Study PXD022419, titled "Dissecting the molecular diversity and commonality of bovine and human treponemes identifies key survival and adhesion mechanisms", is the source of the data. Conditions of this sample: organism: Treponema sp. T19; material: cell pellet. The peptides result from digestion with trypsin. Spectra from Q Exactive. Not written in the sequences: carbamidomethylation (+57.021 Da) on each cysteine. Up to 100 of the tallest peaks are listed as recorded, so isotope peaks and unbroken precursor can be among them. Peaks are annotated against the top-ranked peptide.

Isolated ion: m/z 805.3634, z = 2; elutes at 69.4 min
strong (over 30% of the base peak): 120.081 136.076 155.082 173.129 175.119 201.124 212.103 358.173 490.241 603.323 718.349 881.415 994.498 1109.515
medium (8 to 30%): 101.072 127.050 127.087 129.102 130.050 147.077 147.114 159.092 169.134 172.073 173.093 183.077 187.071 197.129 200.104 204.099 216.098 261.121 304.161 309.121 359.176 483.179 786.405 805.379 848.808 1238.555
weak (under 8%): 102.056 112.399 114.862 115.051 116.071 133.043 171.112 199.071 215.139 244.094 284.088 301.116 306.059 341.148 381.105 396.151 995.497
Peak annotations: 175.12: y1 +R, 304.16: y2 +E, 490.24: y3 +W, 603.32: y4 +I, 718.35: y5 +D, 881.42: y6 +Y, 994.50: y7 +I, 1109.52: y8 +D, 1238.56: y9 +E, 183.08: b2-H2O, 483.18: b5-H2O, 102.06: a1, 173.09: a2, 172.07: GN internal, 216.10: NE-CO internal, 244.09: NE internal, 301.12: GNE internal, 136.08: imm Y, 159.09: imm W, 995.50: y7 isotope
Call: EAGNEDIYDIWER [99%]
Formula: C70H100N18O26
Precursor error: +4.1 ppm
Bonds covered: 9 of 12
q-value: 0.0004
Precursor neutral mass: 1608.712 Da
Order not fixed by the main ion series: E1-N4